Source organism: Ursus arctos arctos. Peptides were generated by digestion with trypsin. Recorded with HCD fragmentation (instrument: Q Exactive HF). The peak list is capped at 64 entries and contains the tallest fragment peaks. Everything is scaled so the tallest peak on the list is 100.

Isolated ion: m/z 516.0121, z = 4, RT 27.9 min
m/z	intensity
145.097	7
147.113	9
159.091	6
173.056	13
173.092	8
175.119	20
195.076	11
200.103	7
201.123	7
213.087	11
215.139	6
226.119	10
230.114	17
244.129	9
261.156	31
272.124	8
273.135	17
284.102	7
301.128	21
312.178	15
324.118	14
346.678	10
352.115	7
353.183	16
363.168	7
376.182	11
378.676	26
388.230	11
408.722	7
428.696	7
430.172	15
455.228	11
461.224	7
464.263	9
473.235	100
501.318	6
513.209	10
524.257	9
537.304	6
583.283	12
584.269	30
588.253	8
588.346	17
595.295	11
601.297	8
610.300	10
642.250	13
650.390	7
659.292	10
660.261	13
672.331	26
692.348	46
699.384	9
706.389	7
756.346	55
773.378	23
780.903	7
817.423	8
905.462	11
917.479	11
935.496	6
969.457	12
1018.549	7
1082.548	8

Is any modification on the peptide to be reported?
Yes (oxidation on M15).

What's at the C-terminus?
It is arginine (R).

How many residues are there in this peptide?
Number of residues: 18.

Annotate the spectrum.
y1 (175.119), y2 (312.178), y4 (588.253), y5 (659.292), y6 (756.346), y6++ (378.676), y8 (969.457), y9 (1082.548), y10++ (610.300), y13++ (780.903), b2 (173.056), b3 (272.124), y4-CH4SO (524.257), y6-CH4SO (692.348), y6-CH4SO++ (346.678), y8-CH4SO (905.462), y9-CH4SO (1018.549), y10-H2O++ (601.297), b11-NH3++ (595.295), a3 (244.129), int. VHLN (464.263)

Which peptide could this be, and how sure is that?
DGVTQELVHLNVPAM(+15.99)EHR
Probability: 99%
Likely also present: NWETEITAQPDGGK, charge 3, m/z 515.91; its peaks: y1 (147.113), y3 (261.156), b2 (301.128), y4 (376.182), b3 (430.172), y5 (473.235), b5 (660.261), y7 (672.331), y8 (773.378)